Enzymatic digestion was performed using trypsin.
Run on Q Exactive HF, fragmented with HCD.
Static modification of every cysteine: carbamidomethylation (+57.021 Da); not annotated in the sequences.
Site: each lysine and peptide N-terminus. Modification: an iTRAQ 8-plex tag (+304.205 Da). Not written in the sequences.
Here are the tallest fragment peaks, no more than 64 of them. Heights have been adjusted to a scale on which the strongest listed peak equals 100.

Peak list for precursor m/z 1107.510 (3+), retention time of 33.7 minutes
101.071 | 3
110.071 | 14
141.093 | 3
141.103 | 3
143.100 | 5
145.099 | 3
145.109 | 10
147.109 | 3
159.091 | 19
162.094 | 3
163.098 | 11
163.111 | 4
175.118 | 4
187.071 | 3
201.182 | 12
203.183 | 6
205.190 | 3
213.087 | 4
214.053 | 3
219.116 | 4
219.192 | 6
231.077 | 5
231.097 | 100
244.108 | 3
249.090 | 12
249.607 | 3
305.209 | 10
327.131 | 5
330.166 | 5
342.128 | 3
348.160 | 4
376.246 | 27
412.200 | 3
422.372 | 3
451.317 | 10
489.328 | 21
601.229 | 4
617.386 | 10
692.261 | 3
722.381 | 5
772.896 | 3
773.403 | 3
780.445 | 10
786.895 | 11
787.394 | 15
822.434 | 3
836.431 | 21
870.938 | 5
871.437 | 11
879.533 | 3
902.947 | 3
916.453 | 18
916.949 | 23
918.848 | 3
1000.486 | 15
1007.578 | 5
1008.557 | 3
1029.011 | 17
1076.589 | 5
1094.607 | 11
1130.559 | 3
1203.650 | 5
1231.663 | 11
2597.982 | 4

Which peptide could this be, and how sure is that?
AIQYVQSHPDEVCPAGWQEGDATM(ox)VPD (prob. 95%)

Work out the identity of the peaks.
imm. Q 101.071
imm. H 110.071
imm. W 159.091
internal EG 187.071
y2-H2O 213.087
internal TM(ox)-H2O 231.077
y2 231.097
internal GW 244.108
internal TM(ox) 249.090
whole tag 305.209
y3 330.166
internal PDE 342.128
b1 376.246
b2 489.328
b3 617.386
b10++ 722.381
b4 780.445
b11++ 786.895
b11++ M+1 787.394
b12++ 836.431
b5 879.533
b13++ 916.453
b13++ M+1 916.949
b15++ 1000.486
b6 1007.578
b16++ 1029.011
b7-H2O 1076.589
b7 1094.607
b8 1231.663

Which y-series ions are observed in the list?
y2 and y3.

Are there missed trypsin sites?
Zero.